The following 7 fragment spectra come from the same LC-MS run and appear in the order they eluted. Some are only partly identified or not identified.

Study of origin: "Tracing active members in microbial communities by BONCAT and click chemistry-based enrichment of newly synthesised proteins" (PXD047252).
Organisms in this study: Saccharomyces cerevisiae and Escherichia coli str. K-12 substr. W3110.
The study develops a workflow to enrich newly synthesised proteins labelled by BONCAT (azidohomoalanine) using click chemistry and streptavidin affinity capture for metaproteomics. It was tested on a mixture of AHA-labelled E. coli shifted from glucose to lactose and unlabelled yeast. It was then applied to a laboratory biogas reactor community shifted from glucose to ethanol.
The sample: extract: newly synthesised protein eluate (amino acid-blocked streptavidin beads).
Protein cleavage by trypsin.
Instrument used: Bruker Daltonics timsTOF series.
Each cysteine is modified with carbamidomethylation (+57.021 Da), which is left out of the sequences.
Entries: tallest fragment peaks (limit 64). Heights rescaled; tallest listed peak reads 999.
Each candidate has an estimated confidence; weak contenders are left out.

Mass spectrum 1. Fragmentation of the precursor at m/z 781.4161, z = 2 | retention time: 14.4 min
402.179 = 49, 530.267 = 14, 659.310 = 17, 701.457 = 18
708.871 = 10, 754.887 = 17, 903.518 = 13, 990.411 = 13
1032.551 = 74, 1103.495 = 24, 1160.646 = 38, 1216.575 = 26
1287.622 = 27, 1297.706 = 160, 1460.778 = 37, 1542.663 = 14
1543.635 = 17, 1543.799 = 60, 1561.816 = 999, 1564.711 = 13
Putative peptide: TYHKESDELIAKK (prob. 0.99)
Protein: Triosephosphate isomerase (tpiA, P0A860)
Marked peaks:
402.179 = 49 "b3", 530.267 = 14 "b4", 659.310 = 17 "b5", 701.457 = 18 "y6"
708.871 = 10 "?", 754.887 = 17 "?", 903.518 = 13 "y8", 990.411 = 13 "b8"
1032.551 = 74 "y9", 1103.495 = 24 "b9", 1160.646 = 38 "y10", 1216.575 = 26 "b10"
1287.622 = 27 "b11", 1297.706 = 160 "y11", 1460.778 = 37 "y12", 1542.663 = 14 "?"
1543.635 = 17 "?", 1543.799 = 60 "?", 1561.816 = 999 "prec", 1564.711 = 13 "?"

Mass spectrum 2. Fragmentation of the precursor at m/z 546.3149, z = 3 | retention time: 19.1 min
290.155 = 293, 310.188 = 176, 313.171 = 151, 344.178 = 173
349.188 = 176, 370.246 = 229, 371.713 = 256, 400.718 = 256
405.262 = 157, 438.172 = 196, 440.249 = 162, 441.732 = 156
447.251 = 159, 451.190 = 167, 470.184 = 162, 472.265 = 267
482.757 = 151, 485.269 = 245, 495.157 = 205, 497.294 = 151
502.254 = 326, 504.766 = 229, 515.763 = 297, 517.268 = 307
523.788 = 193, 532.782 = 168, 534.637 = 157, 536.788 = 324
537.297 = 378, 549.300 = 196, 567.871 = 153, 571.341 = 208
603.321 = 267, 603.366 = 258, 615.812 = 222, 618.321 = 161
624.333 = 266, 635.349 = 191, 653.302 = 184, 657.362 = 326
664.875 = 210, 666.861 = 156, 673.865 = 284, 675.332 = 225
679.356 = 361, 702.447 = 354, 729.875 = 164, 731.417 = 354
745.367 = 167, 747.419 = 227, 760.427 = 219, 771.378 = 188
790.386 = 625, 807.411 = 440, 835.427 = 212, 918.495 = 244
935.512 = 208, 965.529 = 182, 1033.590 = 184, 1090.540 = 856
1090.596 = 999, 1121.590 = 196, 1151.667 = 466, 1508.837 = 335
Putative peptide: KQLDHGQKVTELLK (prob. 0.99)
Protein: ATP synthase subunit alpha (atpA, P0ABB2)
Marked peaks:
290.155 = 293 "?", 310.188 = 176 "?", 313.171 = 151 "?", 344.178 = 173 "?"
349.188 = 176 "?", 370.246 = 229 "b3", 371.713 = 256 "?", 400.718 = 256 "?"
405.262 = 157 "?", 438.172 = 196 "internal-DHGQ", 440.249 = 162 "?", 441.732 = 156 "?"
447.251 = 159 "?", 451.190 = 167 "?", 470.184 = 162 "?", 472.265 = 267 "?"
482.757 = 151 "?", 485.269 = 245 "b4", 495.157 = 205 "?", 497.294 = 151 "?"
502.254 = 326 "?", 504.766 = 229 "?", 515.763 = 297 "?", 517.268 = 307 "?"
523.788 = 193 "?", 532.782 = 168 "?", 534.637 = 157 "?", 536.788 = 324 "?"
537.297 = 378 "?", 549.300 = 196 "?", 567.871 = 153 "?", 571.341 = 208 "?"
603.321 = 267 "?", 603.366 = 258 "y5", 615.812 = 222 "?", 618.321 = 161 "?"
624.333 = 266 "b11-NH3^2+", 635.349 = 191 "?", 653.302 = 184 "?", 657.362 = 326 "?"
664.875 = 210 "?", 666.861 = 156 "?", 673.865 = 284 "?", 675.332 = 225 "?"
679.356 = 361 "b6", 702.447 = 354 "y6", 729.875 = 164 "?", 731.417 = 354 "?"
745.367 = 167 "?", 747.419 = 227 "?", 760.427 = 219 "?", 771.378 = 188 "?"
790.386 = 625 "b7-NH3", 807.411 = 440 "b7", 835.427 = 212 "?", 918.495 = 244 "b8-NH3"
935.512 = 208 "b8", 965.529 = 182 "?", 1033.590 = 184 "?", 1090.540 = 856 "?"
1090.596 = 999 "?", 1121.590 = 196 "?", 1151.667 = 466 "?", 1508.837 = 335 "y13"

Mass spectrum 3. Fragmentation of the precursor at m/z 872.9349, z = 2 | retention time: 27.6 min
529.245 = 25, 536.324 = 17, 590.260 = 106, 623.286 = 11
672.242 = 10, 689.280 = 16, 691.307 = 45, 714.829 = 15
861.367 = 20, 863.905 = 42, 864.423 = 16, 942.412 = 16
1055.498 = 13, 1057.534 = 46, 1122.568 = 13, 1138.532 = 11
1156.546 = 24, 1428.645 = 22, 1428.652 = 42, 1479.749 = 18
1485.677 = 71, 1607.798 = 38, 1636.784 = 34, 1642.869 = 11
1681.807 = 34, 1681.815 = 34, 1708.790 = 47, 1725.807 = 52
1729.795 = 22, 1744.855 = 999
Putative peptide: HQNKDGSVDIDTLFR (prob. 0.90)
Protein: 5-methyltetrahydropteroyltriglutamate--homocysteine methyltransferase (metE, Q8X8L5)
Marked peaks:
529.245 = 25 "?", 536.324 = 17 "y4", 590.260 = 106 "?", 623.286 = 11 "b5"
672.242 = 10 "?", 689.280 = 16 "?", 691.307 = 45 "?", 714.829 = 15 "?"
861.367 = 20 "?", 863.905 = 42 "?", 864.423 = 16 "prec-NH3^2+", 942.412 = 16 "?"
1055.498 = 13 "?", 1057.534 = 46 "?", 1122.568 = 13 "y10", 1138.532 = 11 "?"
1156.546 = 24 "?", 1428.645 = 22 "?", 1428.652 = 42 "?", 1479.749 = 18 "y13"
1485.677 = 71 "?", 1607.798 = 38 "y14", 1636.784 = 34 "?", 1642.869 = 11 "?"
1681.807 = 34 "?", 1681.815 = 34 "?", 1708.790 = 47 "?", 1725.807 = 52 "?"
1729.795 = 22 "?", 1744.855 = 999 "prec"

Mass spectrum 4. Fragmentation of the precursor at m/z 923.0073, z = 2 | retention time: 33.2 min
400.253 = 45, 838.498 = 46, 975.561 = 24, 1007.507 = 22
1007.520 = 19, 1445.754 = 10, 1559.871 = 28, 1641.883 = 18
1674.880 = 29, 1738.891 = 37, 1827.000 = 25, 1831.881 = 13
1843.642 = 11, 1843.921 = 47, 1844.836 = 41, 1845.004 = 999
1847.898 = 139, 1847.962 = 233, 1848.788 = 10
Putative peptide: GLDVKDLEHPIEVPVGK (prob. 0.90)
Protein: ATP synthase subunit beta (atpD, P0ABB6)
Marked peaks:
400.253 = 45 "y4", 838.498 = 46 "y8", 975.561 = 24 "y9", 1007.507 = 22 "?"
1007.520 = 19 "b9", 1445.754 = 10 "b13", 1559.871 = 28 "y14", 1641.883 = 18 "b15"
1674.880 = 29 "y15", 1738.891 = 37 "?", 1827.000 = 25 "?", 1831.881 = 13 "?"
1843.642 = 11 "?", 1843.921 = 47 "?", 1844.836 = 41 "?", 1845.004 = 999 "prec"
1847.898 = 139 "?", 1847.962 = 233 "?", 1848.788 = 10 "?"

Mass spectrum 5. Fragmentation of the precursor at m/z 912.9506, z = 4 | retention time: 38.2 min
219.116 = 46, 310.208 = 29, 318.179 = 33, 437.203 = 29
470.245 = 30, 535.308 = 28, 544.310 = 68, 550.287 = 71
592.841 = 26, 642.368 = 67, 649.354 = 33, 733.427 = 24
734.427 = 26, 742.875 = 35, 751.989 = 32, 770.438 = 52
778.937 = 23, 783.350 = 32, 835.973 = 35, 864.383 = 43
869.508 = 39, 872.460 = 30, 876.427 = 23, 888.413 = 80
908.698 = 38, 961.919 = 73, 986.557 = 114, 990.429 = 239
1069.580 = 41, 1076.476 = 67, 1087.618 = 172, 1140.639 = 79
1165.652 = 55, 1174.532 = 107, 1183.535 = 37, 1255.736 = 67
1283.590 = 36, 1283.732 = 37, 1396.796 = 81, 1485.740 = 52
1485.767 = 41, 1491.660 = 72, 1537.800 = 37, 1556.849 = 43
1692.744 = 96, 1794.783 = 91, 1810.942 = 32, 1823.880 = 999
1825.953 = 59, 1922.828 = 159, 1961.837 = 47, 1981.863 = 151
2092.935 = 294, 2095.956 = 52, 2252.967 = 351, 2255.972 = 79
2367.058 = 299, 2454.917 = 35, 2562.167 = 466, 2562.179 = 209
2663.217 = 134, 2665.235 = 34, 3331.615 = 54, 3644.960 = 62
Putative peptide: FAVLKEQGLTPVLCIGETEAENEAGKTEEVCAR (prob. 0.90)
Protein: Triosephosphate isomerase (tpiA, P0A860)
Marked peaks:
219.116 = 46 "b2", 310.208 = 29 "?", 318.179 = 33 "b3", 437.203 = 29 "?"
470.245 = 30 "internal-PVLC", 535.308 = 28 "b10-H2O^2+", 544.310 = 68 "b10^2+", 550.287 = 71 "?"
592.841 = 26 "b11^2+", 642.368 = 67 "b12^2+", 649.354 = 33 "?", 733.427 = 24 "?"
734.427 = 26 "?", 742.875 = 35 "?", 751.989 = 32 "?", 770.438 = 52 "?"
778.937 = 23 "b14^2+", 783.350 = 32 "?", 835.973 = 35 "?", 864.383 = 43 "y7"
869.508 = 39 "?", 872.460 = 30 "?", 876.427 = 23 "?", 888.413 = 80 "y24^3+"
908.698 = 38 "prec-NH3^4+", 961.919 = 73 "y17^2+", 986.557 = 114 "b9", 990.429 = 239 "y18^2+"
1069.580 = 41 "?", 1076.476 = 67 "?", 1087.618 = 172 "b10", 1140.639 = 79 "?"
1165.652 = 55 "?", 1174.532 = 107 "y21-H2O^2+", 1183.535 = 37 "y21^2+", 1255.736 = 67 "a12"
1283.590 = 36 "?", 1283.732 = 37 "b12", 1396.796 = 81 "b13", 1485.740 = 52 "?"
1485.767 = 41 "?", 1491.660 = 72 "?", 1537.800 = 37 "?", 1556.849 = 43 "b14"
1692.744 = 96 "y15", 1794.783 = 91 "?", 1810.942 = 32 "?", 1823.880 = 999 "?"
1825.953 = 59 "?", 1922.828 = 159 "y17", 1961.837 = 47 "y18-H2O", 1981.863 = 151 "?"
2092.935 = 294 "y19", 2095.956 = 52 "?", 2252.967 = 351 "y20", 2255.972 = 79 "?"
2367.058 = 299 "?", 2454.917 = 35 "?", 2562.167 = 466 "?", 2562.179 = 209 "y23"
2663.217 = 134 "y24", 2665.235 = 34 "?", 3331.615 = 54 "y30", 3644.960 = 62 "?"

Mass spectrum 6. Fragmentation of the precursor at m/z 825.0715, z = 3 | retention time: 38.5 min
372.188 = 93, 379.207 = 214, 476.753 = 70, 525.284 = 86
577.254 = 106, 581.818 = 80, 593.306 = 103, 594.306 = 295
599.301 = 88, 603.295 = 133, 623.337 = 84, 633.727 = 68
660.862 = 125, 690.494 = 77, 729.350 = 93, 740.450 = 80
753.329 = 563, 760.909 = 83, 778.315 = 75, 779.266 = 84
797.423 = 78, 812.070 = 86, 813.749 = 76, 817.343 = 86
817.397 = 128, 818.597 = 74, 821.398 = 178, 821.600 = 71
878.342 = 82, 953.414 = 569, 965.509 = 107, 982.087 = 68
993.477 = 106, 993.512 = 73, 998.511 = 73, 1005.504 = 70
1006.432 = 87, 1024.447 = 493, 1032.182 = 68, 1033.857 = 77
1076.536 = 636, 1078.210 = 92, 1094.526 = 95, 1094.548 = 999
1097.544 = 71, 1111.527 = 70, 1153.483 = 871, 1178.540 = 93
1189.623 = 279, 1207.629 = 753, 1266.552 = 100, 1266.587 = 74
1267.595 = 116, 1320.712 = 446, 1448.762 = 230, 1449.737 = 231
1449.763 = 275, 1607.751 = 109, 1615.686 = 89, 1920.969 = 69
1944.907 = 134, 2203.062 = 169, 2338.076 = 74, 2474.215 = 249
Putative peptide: AVVELHTADGTLIEAEACDVGFR (prob. 0.90)
Protein: Beta-galactosidase (lacZ, Q8X685)
Marked peaks:
372.188 = 93 "?", 379.207 = 214 "y3", 476.753 = 70 "?", 525.284 = 86 "?"
577.254 = 106 "y10^2+", 581.818 = 80 "?", 593.306 = 103 "y5", 594.306 = 295 "?"
599.301 = 88 "?", 603.295 = 133 "?", 623.337 = 84 "?", 633.727 = 68 "?"
660.862 = 125 "b13^2+", 690.494 = 77 "?", 729.350 = 93 "?", 740.450 = 80 "?"
753.329 = 563 "y6", 760.909 = 83 "b15^2+", 778.315 = 75 "?", 779.266 = 84 "?"
797.423 = 78 "?", 812.070 = 86 "?", 813.749 = 76 "?", 817.343 = 86 "?"
817.397 = 128 "?", 818.597 = 74 "?", 821.398 = 178 "?", 821.600 = 71 "?"
878.342 = 82 "?", 953.414 = 569 "y8", 965.509 = 107 "a10", 982.087 = 68 "?"
993.477 = 106 "?", 993.512 = 73 "b10", 998.511 = 73 "?", 1005.504 = 70 "?"
1006.432 = 87 "y9-H2O", 1024.447 = 493 "y9", 1032.182 = 68 "?", 1033.857 = 77 "?"
1076.536 = 636 "b21^2+", 1078.210 = 92 "?", 1094.526 = 95 "?", 1094.548 = 999 "b11"
1097.544 = 71 "?", 1111.527 = 70 "?", 1153.483 = 871 "y10", 1178.540 = 93 "?"
1189.623 = 279 "b12-H2O", 1207.629 = 753 "b12", 1266.552 = 100 "?", 1266.587 = 74 "y11"
1267.595 = 116 "?", 1320.712 = 446 "b13", 1448.762 = 230 "?", 1449.737 = 231 "?"
1449.763 = 275 "b14", 1607.751 = 109 "?", 1615.686 = 89 "?", 1920.969 = 69 "?"
1944.907 = 134 "y18-NH3", 2203.062 = 169 "?", 2338.076 = 74 "?", 2474.215 = 249 "?"

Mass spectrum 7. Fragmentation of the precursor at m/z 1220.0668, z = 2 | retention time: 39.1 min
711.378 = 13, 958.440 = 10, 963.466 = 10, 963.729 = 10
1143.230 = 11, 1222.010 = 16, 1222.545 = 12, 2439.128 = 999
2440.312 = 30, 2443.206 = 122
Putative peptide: AGEEFTIDVTFPEEYHAENLK (prob. 0.60); or other (prob. 0.40)
Marked peaks:
711.378 = 13 "y6", 958.440 = 10 "?", 963.466 = 10 "?", 963.729 = 10 "?"
1143.230 = 11 "?", 1222.010 = 16 "?", 1222.545 = 12 "?", 2439.128 = 999 "prec"
2440.312 = 30 "?", 2443.206 = 122 "?"